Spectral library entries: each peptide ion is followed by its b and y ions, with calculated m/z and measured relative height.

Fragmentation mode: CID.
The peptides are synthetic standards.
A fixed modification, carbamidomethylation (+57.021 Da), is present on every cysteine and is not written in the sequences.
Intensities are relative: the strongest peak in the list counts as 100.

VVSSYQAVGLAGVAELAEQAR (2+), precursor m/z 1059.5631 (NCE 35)
373.208 1 b4
374.215 7 y3
503.257 25 y4
536.271 3 b5
574.294 17 y5
614.338 2 y12++
642.849 1 y13++
664.330 6 b6
687.378 24 y6
735.367 15 b7
791.931 3 y16++
816.421 43 y7
834.436 30 b8
873.463 6 y17++
887.458 91 y8
891.457 12 b9
916.979 3 y18++
960.495 12 y19++
986.527 37 y9
1004.541 28 b10
1010.029 8 y20++
1043.548 78 y10
1075.578 24 b11
1114.585 60 y11
1132.600 13 b12
1227.669 17 y12
1231.668 28 b13
1284.691 100 y13
1302.705 13 b14
1383.759 22 y14
1431.748 7 b15
1454.796 15 y15
1544.832 12 b16
1582.855 8 y16
1615.869 7 b17
1744.912 4 b18
1745.918 5 y17
1872.970 4 b19

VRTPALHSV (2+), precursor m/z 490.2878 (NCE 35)
205.118 5 y2
256.177 2 b2
342.177 11 y3
357.224 4 b3
388.232 87 b7++
431.748 100 b8++
440.754 33 y8++
525.314 5 b5
623.351 2 y6
638.398 64 b6
724.399 4 y7
775.457 11 b7

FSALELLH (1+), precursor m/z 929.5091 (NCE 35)
269.161 3 y2
382.245 15 y3
419.229 5 b4
511.287 8 y4
548.271 18 b5
624.372 10 y5
661.356 93 b6
695.409 12 y6
774.440 100 b7
782.441 4 y7

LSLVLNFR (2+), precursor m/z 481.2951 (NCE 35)
175.119 2 y1
201.123 17 b2
314.207 13 b3
322.187 9 y2
381.237 27 y6++
413.276 42 b4
424.753 3 y7++
436.230 38 y3
526.360 16 b5
549.314 100 y4
640.403 3 b6
648.383 50 y5
761.467 51 y6
787.471 1 b7
848.499 8 y7

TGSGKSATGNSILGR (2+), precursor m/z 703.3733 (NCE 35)
232.140 4 y2
303.130 5 b4
345.224 5 y3
374.185 1 b9++
431.225 13 b5
458.309 6 y4
474.723 1 b11++
488.265 2 y10++
518.257 7 b6
531.265 2 b12++
545.341 11 y5
552.312 8 y11++
580.823 13 y12++
587.807 3 b13++
589.294 11 b7
616.318 2 b14++
624.339 17 y13++
652.849 8 y14++
659.383 12 y6
690.342 7 b8
716.405 27 y7
747.363 2 b9
817.453 37 y8
861.406 5 b10
888.490 39 y9
948.438 2 b11
975.522 100 y10
1061.522 5 b12
1103.617 5 y11
1160.638 2 y12
1174.606 5 b13
1231.628 2 b14

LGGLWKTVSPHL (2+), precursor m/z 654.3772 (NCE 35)
228.134 6 b3
269.161 15 y2
327.184 3 y6++
341.218 15 b4
366.214 30 y3
378.724 2 b7++
391.232 2 y7++
428.258 3 b8++
453.246 18 y4
484.272 11 y8++
520.300 3 b10++
527.298 21 b5
540.814 31 y9++
552.314 20 y5
569.324 38 y10++
588.830 66 b11++
597.835 100 y11++
756.440 4 b7
781.457 22 y7
855.509 26 b8
942.541 39 b9
967.536 24 y8
1039.594 9 b10
1080.620 8 y9
1137.641 3 y10
1176.652 2 b11
1194.663 1 y11